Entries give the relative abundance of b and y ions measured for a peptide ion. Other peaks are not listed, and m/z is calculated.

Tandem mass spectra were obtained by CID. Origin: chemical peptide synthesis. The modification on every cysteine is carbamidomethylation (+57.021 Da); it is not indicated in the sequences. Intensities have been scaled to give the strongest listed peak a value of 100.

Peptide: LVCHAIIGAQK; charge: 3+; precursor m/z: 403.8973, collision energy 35
213.160  7 (b2)
258.661  5 (y5++)
275.171  1 (y2)
291.147  1 (b5++)
346.208  2 (y3)
347.689  6 (b6++)
419.251  2 (y8++)
499.266  100 (y9++)
510.249  1 (b4)
516.314  17 (y5)
548.800  13 (y10++)
581.286  3 (b5)
629.398  2 (y6)
694.370  7 (b6)
700.435  2 (y7)

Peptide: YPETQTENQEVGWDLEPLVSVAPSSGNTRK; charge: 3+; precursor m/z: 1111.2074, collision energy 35
390.166  2 (b3)
404.262  1 (y3)
423.725  3 (y8++)
459.244  5 (y9++)
491.214  2 (b4)
508.778  4 (y10++)
518.305  2 (y4)
552.294  20 (y11++)
575.326  4 (y5)
601.828  10 (y12++)
619.272  7 (b5)
658.370  4 (y13++)
662.358  6 (y6)
706.896  61 (y14++)
720.320  6 (b6)
749.390  5 (y7)
771.418  12 (y15++)
827.960  21 (y16++)
846.443  100 (y8)
849.362  16 (b7)
885.473  18 (y17++)
917.480  78 (y9)
963.405  10 (b8)
978.513  10 (y18++)
1007.024  54 (y19++)
1016.548  21 (y10)
1056.558  32 (y20++)
1091.464  10 (b9)
1103.580  24 (y11)
1121.079  3 (y21++)
1185.108  8 (y22++)
1202.649  16 (y12)
1220.507  21 (b10)
1242.130  28 (y23++)
1306.651  20 (y24++)
1315.733  7 (y13)
1319.575  29 (b11)
1357.175  41 (y25++)
1376.596  16 (b12)
1412.786  65 (y14)
1421.204  17 (y26++)
1471.728  35 (y27++)
1536.249  16 (y28++)
1541.828  7 (y15)
1562.676  8 (b13)
1584.776  3 (y29++)
1593.255  5 (b29++)
1654.912  5 (y16)
1677.703  12 (b14)
1769.939  4 (y17)
1790.787  6 (b15)
1919.829  28 (b16)

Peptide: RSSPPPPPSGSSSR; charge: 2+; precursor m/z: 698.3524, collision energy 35
244.140  11 (b2)
262.151  4 (y2)
331.172  36 (b3)
339.164  4 (y7++)
349.183  2 (y3)
360.195  4 (b7++)
387.691  8 (y8++)
408.722  4 (b8++)
428.225  6 (b4)
436.215  16 (y4)
452.238  2 (b9++)
484.743  7 (y10++)
493.237  6 (y5)
524.265  2 (b11++)
525.278  20 (b5)
533.270  21 (y11++)
576.786  10 (y12++)
580.269  5 (y6)
611.297  5 (b13++)
620.302  6 (y13++)
622.331  33 (b6)
677.321  16 (y7)
719.383  10 (b7)
774.374  15 (y8)
816.436  5 (b8)
871.427  27 (y9)
903.468  8 (b9)
960.490  12 (b10)
968.480  31 (y10)
1047.522  20 (b11)
1065.532  100 (y11)
1134.554  14 (b12)
1152.564  35 (y12)
1221.586  26 (b13)
1239.596  49 (y13)

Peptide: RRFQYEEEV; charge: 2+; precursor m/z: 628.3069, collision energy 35
294.672  3 (b4++)
313.210  4 (b2)
376.171  7 (y3)
440.725  64 (b6++)
460.278  3 (b3)
505.214  75 (y4)
550.256  1 (y8++)
569.767  100 (b8++)
588.336  4 (b4)
668.277  1 (y5)
880.442  1 (b6)
1099.505  2 (y8)

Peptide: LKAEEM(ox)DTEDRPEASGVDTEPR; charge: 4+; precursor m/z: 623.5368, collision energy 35
272.172  14 (y2)
309.148  5 (y5++)
358.682  3 (y6++)
387.193  1 (y7++)
401.214  6 (y3)
430.709  1 (y8++)
467.713  5 (b8++)
502.262  17 (y4)
532.234  2 (b9++)
544.579  2 (b14+++)
573.589  2 (b15+++)
592.597  5 (b16+++)
617.289  39 (y5)
663.962  11 (b18+++)
667.798  2 (b11++)
697.644  8 (b19+++)
714.839  2 (y13++)
716.357  2 (y6)
740.658  5 (b20+++)
773.379  1 (y7)
779.361  3 (y14++)
780.846  2 (b13++)
816.365  11 (b14++)
833.371  1 (b7)
860.411  15 (y8)
888.391  100 (b16++)
937.925  24 (b17++)
995.439  5 (b18++)

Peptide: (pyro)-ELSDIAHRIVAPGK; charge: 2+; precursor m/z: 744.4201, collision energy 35
301.187  38 (y3)
312.155  1 (b3)
372.224  20 (y4)
427.182  9 (b4)
439.272  2 (y8++)
452.735  5 (b8++)
471.293  4 (y5)
474.791  4 (y9++)
509.277  7 (b9++)
531.333  32 (y10++)
540.266  7 (b5)
558.812  13 (b10++)
584.377  4 (y6)
588.846  2 (y11++)
594.330  18 (b11++)
611.304  3 (b6)
632.362  2 (y12++)
642.857  5 (b12++)
671.367  8 (b13++)
748.362  1 (b7)
877.537  15 (y8)
904.464  8 (b8)
948.574  13 (y9)
1017.548  9 (b9)
1116.616  50 (b10)
1187.653  100 (b11)
1341.727  2 (b13)

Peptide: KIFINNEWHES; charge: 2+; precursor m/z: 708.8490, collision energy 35
242.186  3 (b2)
372.151  16 (y3)
389.255  3 (b3)
502.339  9 (b4)
523.277  2 (b8++)
558.231  20 (y4)
588.259  3 (y9++)
591.806  63 (b9++)
616.382  3 (b5)
644.801  4 (y10++)
656.328  100 (b10++)
687.273  7 (y5)
730.425  2 (b6)
801.316  9 (y6)
859.467  26 (b7)
915.359  28 (y7)
1028.443  21 (y8)
1045.547  30 (b8)
1175.512  40 (y9)
1182.605  10 (b9)
1288.596  16 (y10)

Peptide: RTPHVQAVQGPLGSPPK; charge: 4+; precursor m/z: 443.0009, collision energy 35
297.172  1 (b8+++)
339.858  15 (b9+++)
341.218  10 (y3)
348.208  35 (y7++)
358.865  21 (b10+++)
360.201  3 (b6++)
376.719  19 (y8++)
391.216  53 (b11+++)
395.720  10 (b7++)
428.250  18 (y4)
428.911  16 (b12+++)
447.918  2 (b13+++)
476.928  6 (b14+++)
485.272  54 (y5)
490.282  2 (y10++)
492.268  1 (b4)
509.283  19 (b9++)
537.794  100 (b10++)
538.298  58 (y16+++)
541.630  1 (b16+++)
586.320  2 (b11++)
591.336  1 (b5)
598.356  9 (y6)
642.862  4 (b12++)
671.373  3 (b13++)
695.409  4 (y7)
752.430  4 (y8)

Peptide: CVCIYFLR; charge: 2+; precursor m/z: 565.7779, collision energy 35
175.119  2 (y1)
260.106  18 (b2)
288.203  6 (y2)
420.137  20 (b3)
435.271  18 (y3)
436.228  10 (y6++)
485.763  1 (y7++)
533.221  12 (b4)
598.335  41 (y4)
696.284  6 (b5)
711.419  24 (y5)
843.353  3 (b6)
871.449  100 (y6)
956.437  4 (b7)

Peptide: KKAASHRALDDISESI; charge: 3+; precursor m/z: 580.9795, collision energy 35
219.134  9 (y2)
435.209  2 (y4)
482.296  2 (b9++)
539.809  5 (b10++)
548.293  1 (y5)
559.788  5 (y10++)
597.323  9 (b11++)
653.865  34 (b12++)
697.381  17 (b13++)
761.902  100 (b14++)
805.418  54 (b15++)
806.918  11 (y15++)

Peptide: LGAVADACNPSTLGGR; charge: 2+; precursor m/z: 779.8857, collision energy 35
232.140  2 (y2)
242.150  7 (b3)
289.162  24 (y3)
341.218  8 (b4)
402.246  18 (y4)
412.255  9 (b5)
481.230  6 (y9++)
503.294  12 (y5)
527.282  13 (b6)
574.262  1 (y11++)
590.326  7 (y6)
598.320  13 (b7)
609.780  5 (y12++)
659.314  14 (y13++)
687.378  100 (y7)
694.833  6 (y14++)
723.344  4 (y15++)
758.350  16 (b8)
801.421  49 (y8)
872.393  26 (b9)
961.452  70 (y9)
969.446  3 (b10)
1032.489  54 (y10)
1056.478  5 (b11)
1147.516  73 (y11)
1157.526  7 (b12)
1218.553  71 (y12)
1270.610  18 (b13)
1317.622  2 (y13)
1327.631  3 (b14)
1384.653  2 (b15)